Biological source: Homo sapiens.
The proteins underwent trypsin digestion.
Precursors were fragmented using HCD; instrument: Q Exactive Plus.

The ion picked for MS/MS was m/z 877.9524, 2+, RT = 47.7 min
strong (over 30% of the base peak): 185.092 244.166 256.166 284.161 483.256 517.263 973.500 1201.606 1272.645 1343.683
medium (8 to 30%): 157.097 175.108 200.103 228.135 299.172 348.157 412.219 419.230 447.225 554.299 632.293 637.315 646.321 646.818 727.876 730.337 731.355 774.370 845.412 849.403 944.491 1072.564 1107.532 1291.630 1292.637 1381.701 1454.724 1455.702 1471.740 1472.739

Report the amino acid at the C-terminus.
K (lysine).

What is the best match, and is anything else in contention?
1. [+42.0106]-AAVQAAEVK[+114.0429]VDGSEPK	very strong, 99%

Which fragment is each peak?
  284.161 b3
  185.092 b2
  1272.645 y11
  483.256 b5
  1343.683 y12
  256.166 a3
  244.166 y2
  973.500 y8
  517.263 y5
  1201.606 y10
  731.355 y7
  412.219 b4
  1072.564 y9
  632.293 y6
  228.135 VQ internal
  1472.739 y13 iso1
  1471.740 y13
  299.172 AVQ internal
  1454.724 y13-NH3
  554.299 b6
  200.103 QA internal
  157.097 a2